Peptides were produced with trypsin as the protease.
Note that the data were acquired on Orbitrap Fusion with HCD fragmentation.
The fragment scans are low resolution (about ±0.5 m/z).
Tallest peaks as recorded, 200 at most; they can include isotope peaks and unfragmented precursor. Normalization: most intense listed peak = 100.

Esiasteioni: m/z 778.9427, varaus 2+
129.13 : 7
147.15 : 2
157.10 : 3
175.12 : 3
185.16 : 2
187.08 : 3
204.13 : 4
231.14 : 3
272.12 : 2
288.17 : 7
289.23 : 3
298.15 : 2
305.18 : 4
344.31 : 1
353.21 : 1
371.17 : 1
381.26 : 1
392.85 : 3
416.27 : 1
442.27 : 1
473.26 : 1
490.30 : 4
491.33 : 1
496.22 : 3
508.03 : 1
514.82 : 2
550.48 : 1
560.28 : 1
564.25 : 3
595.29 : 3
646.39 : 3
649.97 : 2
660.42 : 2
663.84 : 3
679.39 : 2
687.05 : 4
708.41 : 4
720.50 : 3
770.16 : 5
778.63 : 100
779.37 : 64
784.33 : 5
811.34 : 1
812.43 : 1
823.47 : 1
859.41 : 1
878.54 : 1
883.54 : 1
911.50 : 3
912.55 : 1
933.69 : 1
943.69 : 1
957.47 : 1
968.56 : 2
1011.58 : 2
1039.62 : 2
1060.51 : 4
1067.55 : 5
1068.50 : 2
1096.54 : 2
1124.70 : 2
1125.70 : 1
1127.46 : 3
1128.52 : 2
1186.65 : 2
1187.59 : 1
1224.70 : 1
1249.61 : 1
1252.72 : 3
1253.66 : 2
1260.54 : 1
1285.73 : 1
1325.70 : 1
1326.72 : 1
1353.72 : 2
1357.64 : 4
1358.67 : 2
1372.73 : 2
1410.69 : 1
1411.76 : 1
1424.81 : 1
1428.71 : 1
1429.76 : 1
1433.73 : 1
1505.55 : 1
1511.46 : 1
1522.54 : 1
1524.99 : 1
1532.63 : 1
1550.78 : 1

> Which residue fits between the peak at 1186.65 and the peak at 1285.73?
The distance between the peaks is 99.08, which fits the residue mass of valine (V), 99.07.

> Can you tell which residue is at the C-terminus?
It is lysine (K).

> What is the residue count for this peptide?
Its length is 16 residues.

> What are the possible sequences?
AISVGDRIVGVGQTGK
Assignment confidence: near certain, 99%

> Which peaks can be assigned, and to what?
m/z 147.15: y1+
m/z 204.13: y2+
m/z 305.18: y3+
m/z 490.30: y5+
m/z 646.39: y7+
m/z 508.03: y10++
m/z 1186.65: y12+
m/z 1285.73: y13+
m/z 1372.73: y14+
m/z 687.05: y14++
m/z 185.16: b2+
m/z 272.12: b3+
m/z 371.17: b4+
m/z 812.43: b8+
m/z 911.50: b9+
m/z 968.56: b10+
m/z 1067.55: b11+
m/z 1124.70: b12+
m/z 1252.72: b13+
m/z 1353.72: b14+
m/z 1410.69: b15+
m/z 129.13: y1-H2O+
m/z 288.17: y3-NH3+
m/z 416.27: y4-NH3+
m/z 473.26: y5-NH3+
m/z 353.21: b4-H2O+
m/z 157.10: a2+
m/z 883.54: a9+
m/z 1039.62: a11+
m/z 1224.70: a13+
m/z 770.16: precursor-H2O++
m/z 491.33: y5+ iso1
m/z 912.55: b9+ iso1
m/z 1068.50: b11+ iso1
m/z 1125.70: b12+ iso1
m/z 1187.59: y12+ iso1
m/z 1253.66: b13+ iso1
m/z 1411.76: b15+ iso1